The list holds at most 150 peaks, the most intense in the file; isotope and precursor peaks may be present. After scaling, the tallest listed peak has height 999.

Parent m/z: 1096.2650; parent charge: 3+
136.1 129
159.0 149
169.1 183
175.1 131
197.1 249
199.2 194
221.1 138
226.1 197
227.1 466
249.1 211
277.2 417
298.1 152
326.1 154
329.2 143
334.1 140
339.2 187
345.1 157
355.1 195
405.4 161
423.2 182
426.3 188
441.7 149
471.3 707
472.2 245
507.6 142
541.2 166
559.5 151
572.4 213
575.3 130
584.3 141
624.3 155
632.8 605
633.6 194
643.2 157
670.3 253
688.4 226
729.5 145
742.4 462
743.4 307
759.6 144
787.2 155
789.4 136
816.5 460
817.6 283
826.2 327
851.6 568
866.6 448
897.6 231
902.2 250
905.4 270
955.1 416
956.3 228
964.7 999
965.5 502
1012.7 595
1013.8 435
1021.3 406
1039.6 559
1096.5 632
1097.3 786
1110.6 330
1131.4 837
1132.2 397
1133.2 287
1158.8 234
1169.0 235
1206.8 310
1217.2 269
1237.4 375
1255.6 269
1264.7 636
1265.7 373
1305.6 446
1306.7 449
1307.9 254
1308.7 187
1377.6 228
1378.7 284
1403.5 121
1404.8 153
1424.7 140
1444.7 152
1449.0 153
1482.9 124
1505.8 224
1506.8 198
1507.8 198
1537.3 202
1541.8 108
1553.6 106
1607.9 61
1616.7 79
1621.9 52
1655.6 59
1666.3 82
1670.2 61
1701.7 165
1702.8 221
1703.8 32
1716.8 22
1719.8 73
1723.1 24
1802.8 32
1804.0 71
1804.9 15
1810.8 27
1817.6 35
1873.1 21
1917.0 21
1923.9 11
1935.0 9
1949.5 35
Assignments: 175.1 is y1; 345.1 is b6(2+); 471.3 is y4; 472.2 is y4 iso1; 575.3 is b5; 584.3 is y5; 632.8 is y13(2+); 670.3 is b6-18; 688.4 is b6; 742.4 is y7; 816.5 is b7; 817.6 is b7 iso1; 955.1 is b17(2+); 1012.7 is b9; 1013.8 is b9 iso1; 1039.6 is y10; 1264.7 is y13; 1265.7 is y13 iso1; 1378.7 is y14; 1621.9 is y16; 1723.1 is y17
Possible peptides:
1. FKELGIQPVPLQTITNENPAGPSLGTIPQAR, probability 99%
PTMs: none
Error: +0.3 ppm
Intensity explained: 27%
Bond coverage: 13 of 30
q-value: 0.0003
Measured neutral mass: 3285.773 Da

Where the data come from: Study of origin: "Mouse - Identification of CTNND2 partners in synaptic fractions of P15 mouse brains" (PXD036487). Origin (species): Mus musculus. The study seeks binding partners of the synaptic protein CTNND2 (delta-catenin) in developing synapses. Synaptic membrane fractions from postnatal day 15 mouse brains were immunoprecipitated with an anti-CTNND2 antibody or control rabbit IgG, and the bound proteins were identified by LC-MS/MS. Sample details: strain: Swiss; material: brain synaptic membrane fraction; time: postnatal day 15. Proteins were digested with trypsin. Instrument and fragmentation method: Orbitrap Fusion, HCD. Fragment masses are of low resolution, good to about 0.5 m/z.